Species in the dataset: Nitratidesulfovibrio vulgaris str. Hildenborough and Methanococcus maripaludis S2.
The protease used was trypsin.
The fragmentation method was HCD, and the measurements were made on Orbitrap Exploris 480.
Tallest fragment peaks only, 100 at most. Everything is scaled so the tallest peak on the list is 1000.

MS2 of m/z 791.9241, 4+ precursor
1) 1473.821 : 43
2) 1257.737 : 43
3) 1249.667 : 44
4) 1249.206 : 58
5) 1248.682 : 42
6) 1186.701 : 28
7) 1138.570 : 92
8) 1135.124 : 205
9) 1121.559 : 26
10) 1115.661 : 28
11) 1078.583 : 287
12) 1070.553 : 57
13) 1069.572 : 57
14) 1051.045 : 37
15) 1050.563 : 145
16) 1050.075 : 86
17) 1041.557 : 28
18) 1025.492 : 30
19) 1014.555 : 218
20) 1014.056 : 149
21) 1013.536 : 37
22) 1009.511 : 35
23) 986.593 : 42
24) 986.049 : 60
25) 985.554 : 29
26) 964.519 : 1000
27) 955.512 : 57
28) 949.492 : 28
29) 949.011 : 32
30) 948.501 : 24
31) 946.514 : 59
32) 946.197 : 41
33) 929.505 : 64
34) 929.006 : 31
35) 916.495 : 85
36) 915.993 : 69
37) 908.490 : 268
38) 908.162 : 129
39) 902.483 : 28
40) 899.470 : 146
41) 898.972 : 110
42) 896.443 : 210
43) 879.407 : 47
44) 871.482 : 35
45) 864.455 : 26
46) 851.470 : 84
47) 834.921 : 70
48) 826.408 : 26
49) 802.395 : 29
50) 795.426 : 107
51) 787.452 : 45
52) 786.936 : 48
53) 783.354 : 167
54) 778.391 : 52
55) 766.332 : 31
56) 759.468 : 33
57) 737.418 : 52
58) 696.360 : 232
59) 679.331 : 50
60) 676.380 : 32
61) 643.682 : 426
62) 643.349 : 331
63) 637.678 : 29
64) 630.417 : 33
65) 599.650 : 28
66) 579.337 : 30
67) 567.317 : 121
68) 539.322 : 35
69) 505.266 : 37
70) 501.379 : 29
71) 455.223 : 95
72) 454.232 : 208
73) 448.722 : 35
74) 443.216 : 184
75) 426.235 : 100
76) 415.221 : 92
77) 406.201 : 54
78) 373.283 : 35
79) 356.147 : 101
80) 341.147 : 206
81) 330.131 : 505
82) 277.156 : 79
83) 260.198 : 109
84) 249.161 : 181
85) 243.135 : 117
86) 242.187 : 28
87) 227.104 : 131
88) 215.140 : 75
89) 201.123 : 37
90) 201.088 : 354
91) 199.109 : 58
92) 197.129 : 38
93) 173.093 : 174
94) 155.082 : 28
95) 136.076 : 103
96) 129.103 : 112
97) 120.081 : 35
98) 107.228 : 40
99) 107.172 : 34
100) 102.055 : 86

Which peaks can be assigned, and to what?
260.198 y2 | 373.283 y3 | 501.379 y4 | 630.417 y5 | 759.468 y6 | 1115.661 y9 | 1186.701 y10 | 1257.737 y11 | 1473.821 y13 | 737.418 y13++ | 851.470 y15++ | 915.993 y16++ | 964.519 y17++ | 643.349 y17+++ | 1014.056 y18++ | 676.380 y18+++ | 1078.583 y19++ | 1135.124 y20++ | 1248.682 y22++ | 908.162 y24+++ | 201.088 b2 | 330.131 b3 | 443.216 b4 | 783.354 b7 | 896.443 b8 | 1009.511 b9 | 1138.570 b10 | 242.187 y2-H2O | 955.512 y17-H2O++ | 1069.572 y19-H2O++ | 766.332 b7-NH3 | 879.407 b8-NH3 | 173.093 a2 | 415.221 a4 | 197.129 int VP | 199.109 int PE-CO | 215.140 int EI-CO | 227.104 int PE | 243.135 int EI | 341.147 int PEN | 356.147 int PEE | 454.232 int IPEN | 567.317 int PENII | 696.360 int PENIIE | 102.055 immonium E | 643.682 y17+++ isotope | 908.490 y24+++ isotope | 916.495 y16++ isotope | 1014.555 y18++ isotope

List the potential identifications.
AEEIPENIIEVPEEVSEAAEKVEEKLKI
Confidence: confident, 99%

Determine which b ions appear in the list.
b2, b3, b4, b7, b8, b9 and b10.

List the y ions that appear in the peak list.
y2, y3, y4, y5, y6, y9, y10, y11, y13, y15, y16, y17, y18, y19, y20, y22 and y24.